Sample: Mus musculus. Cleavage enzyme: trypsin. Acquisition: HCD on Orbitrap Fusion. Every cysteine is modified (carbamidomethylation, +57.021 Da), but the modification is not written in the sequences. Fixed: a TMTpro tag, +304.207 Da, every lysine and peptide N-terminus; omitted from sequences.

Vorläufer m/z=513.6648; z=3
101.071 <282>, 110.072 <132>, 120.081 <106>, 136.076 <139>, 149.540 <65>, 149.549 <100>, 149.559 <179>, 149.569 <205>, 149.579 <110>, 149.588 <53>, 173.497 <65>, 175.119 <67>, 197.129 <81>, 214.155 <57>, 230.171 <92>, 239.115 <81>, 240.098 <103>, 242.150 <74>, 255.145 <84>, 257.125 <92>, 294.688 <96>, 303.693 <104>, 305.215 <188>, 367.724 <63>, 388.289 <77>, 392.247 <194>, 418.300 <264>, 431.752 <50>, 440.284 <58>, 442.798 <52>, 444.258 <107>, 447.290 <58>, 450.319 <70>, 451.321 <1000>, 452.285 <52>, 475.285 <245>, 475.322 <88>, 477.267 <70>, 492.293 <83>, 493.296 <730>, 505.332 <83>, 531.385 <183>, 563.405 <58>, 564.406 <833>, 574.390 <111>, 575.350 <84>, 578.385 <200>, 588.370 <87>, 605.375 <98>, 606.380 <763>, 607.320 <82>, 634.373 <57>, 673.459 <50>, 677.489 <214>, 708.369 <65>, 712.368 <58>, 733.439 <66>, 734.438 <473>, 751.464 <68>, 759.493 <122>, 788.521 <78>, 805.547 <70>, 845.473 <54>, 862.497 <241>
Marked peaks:
- 101.07: imm. Q
- 214.16: LQ-CO internal
- 242.15: LQ internal
- 257.13: QQ internal
- 305.22: intact tag
- 392.25: b1
- 451.32: y1
- 475.29: b2-H2O
- 493.30: b2
- 564.41: y2
- 578.39: a3
- 588.37: b3-H2O
- 606.38: b3
- 677.49: y3
- 734.44: b4
- 788.52: y4-NH3
- 805.55: y4
- 845.47: b5-NH3
- 862.50: b5
Match: STLQQLLK (firm)
Modifications: only the fixed ones
Chemical formula: C57[13C]14H125N13[15N]4O19
Monoisotopic mass: 1537.9689 Da
Mass error: +2.4 ppm
Intensity explained: 59%
Source protein: Condensin complex subunit 1 (Ncapd2, Q8K2Z4)
Measured neutral mass: 1537.973 Da
Residues whose order the peaks leave open: none